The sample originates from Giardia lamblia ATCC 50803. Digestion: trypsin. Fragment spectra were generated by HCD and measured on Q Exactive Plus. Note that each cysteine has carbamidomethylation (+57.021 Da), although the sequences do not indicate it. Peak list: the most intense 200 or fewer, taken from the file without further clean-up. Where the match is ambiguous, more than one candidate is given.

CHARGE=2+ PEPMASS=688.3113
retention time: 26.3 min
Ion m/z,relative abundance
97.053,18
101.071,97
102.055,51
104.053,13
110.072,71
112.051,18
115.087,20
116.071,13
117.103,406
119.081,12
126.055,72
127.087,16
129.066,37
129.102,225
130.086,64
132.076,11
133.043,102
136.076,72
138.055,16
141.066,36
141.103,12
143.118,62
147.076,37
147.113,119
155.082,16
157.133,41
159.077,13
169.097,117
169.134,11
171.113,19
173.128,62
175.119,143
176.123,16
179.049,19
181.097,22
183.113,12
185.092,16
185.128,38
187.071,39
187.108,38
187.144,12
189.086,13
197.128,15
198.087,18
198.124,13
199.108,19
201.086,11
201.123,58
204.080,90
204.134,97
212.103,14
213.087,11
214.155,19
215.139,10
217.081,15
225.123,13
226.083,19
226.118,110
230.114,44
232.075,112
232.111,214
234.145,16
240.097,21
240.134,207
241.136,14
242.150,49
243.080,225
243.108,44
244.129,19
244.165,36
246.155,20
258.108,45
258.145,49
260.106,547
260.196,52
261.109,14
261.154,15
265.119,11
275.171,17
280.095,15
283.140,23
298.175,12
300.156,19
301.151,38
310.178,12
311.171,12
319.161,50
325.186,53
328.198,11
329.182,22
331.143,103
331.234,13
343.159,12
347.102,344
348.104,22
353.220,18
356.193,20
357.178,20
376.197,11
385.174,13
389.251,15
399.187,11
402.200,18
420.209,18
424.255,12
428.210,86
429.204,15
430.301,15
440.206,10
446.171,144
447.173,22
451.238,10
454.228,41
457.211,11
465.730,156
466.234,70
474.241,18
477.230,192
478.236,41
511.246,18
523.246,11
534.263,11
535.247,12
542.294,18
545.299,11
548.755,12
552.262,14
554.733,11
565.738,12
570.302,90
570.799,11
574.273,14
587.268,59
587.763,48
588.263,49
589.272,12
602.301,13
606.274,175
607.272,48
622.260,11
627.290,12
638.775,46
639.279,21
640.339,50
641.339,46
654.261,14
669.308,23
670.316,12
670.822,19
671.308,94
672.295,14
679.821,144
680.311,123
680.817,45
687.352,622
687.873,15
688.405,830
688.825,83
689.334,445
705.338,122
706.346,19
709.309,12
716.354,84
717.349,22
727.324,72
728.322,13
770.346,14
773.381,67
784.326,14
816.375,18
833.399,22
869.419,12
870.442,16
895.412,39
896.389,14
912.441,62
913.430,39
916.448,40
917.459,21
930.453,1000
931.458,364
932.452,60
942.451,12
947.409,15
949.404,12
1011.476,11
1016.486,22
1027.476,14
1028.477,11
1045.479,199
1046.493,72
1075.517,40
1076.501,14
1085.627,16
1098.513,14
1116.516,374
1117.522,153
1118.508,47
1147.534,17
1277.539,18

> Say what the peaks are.
147.113 y_1
204.134 y_2
319.161 y_3
420.209 y_4
477.230 y_5
606.274 y_6
705.338 y_7
833.399 y_8
930.453 y_9
465.730 y_9(2+)
1045.479 y_10
523.246 y_10(2+)
1116.516 y_11
638.775 y_12(2+)
260.106 b_2
331.143 b_3
446.171 b_4
770.346 b_7
129.102 y_1-H2O
130.086 y_1-NH3
187.108 y_2-NH3
301.151 y_3-H2O
402.200 y_4-H2O
588.263 y_6-H2O
816.375 y_8-NH3
912.441 y_9-H2O
913.430 y_9-NH3
1027.476 y_10-H2O
1098.513 y_11-H2O
654.261 b_6-NH3
232.111 a_2
141.066 int GT-H2O
159.077 int GT
185.092 int DP-CO
187.071 int AD
189.086 int TD-CO
198.124 int PQ-CO
204.080 int CA-CO
213.087 int DP
217.081 int TD
226.118 int PQ
232.075 int CA
325.186 int PQV
347.102 int CAD
357.178 int QVE
454.228 int PQVE
101.071 imm. Q
102.055 imm. E
133.043 imm. C(cam)
261.109 b_2 isotope
348.104 int CAD isotope
447.173 b_4 isotope
466.234 y_9(2+) isotope
478.236 y_5 isotope
589.272 y_6-H2O isotope
607.272 y_6 isotope
639.279 y_12(2+) isotope
706.346 y_7 isotope
931.458 y_9 isotope
1028.477 y_10-H2O isotope
1117.522 y_11 isotope

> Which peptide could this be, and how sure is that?
VCADPQVEGTDGK - 99%